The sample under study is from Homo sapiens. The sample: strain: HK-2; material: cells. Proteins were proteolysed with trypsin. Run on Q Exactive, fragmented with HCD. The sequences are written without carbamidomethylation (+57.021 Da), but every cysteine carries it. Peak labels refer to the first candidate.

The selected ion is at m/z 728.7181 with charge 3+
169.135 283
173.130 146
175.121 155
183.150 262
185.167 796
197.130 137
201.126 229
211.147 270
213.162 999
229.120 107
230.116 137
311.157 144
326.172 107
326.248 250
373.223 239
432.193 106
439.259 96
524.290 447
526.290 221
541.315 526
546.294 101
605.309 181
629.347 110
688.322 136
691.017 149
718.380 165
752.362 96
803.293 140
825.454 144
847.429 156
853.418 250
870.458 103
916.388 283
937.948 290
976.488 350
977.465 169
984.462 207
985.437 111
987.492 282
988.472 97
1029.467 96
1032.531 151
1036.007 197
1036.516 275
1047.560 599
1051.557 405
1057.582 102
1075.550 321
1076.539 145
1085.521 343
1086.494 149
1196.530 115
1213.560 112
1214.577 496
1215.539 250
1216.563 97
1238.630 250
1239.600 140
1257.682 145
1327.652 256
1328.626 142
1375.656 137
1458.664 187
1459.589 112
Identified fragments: 175.12 [y1]; 605.31 [y5]; 718.38 [y6]; 847.43 [y7]; 976.49 [y8]; 1075.55 [y9]; 1375.66 [y11]; 688.32 [y11++]; 937.95 [y15++]; 987.49 [y16++]; 1036.01 [y17++]; 691.02 [y17+++]; 211.15 [b2]; 439.26 [b4]; 546.29 [b9-H2O++]; 183.15 [a2]; 326.17 [internal PVE]; 1036.52 [y17++ M+1]
Possible sequences:
1) IPVELWAHYVEELNSTQR - 99%
Modifications: none; Molecular formula: C99H150N26O30; Monoisotopic mass: 2183.1011 Da; Precursor error: +14.3 ppm; Share of listed intensity explained: 25%; Bond coverage: 11 of 17; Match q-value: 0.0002; Source protein: HEAT repeat-containing protein 1 (HEATR1, Q9H583); Protein positions: 763-780